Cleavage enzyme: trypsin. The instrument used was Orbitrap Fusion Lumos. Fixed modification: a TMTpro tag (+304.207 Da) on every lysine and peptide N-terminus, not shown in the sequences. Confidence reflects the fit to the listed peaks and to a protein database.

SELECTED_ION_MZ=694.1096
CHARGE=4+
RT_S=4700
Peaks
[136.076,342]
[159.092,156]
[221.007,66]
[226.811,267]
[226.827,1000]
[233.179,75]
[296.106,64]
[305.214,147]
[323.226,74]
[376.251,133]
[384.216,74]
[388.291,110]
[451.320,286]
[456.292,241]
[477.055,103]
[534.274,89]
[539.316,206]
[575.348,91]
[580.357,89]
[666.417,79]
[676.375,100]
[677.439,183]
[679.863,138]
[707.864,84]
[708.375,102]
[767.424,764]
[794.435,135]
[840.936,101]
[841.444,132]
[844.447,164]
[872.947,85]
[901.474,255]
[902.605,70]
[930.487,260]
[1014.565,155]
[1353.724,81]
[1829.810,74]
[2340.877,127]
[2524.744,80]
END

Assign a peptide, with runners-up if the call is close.
AYIDYVGSWGPM(ox)VLGHNHPAIR - near certain

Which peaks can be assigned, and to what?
{"456.292": "y4+", "844.447": "y7+", "901.474": "y8+", "1014.565": "y9+", "707.864": "y13++", "534.274": "y14+++", "872.947": "y16++", "376.251": "b1+", "539.316": "b2+", "767.424": "b4+", "930.487": "b5+", "840.936": "y16-CH4SO++", "136.076": "imm Y", "159.092": "imm W", "305.214": "cleaved tag", "841.444": "y16-CH4SO++ isotope"}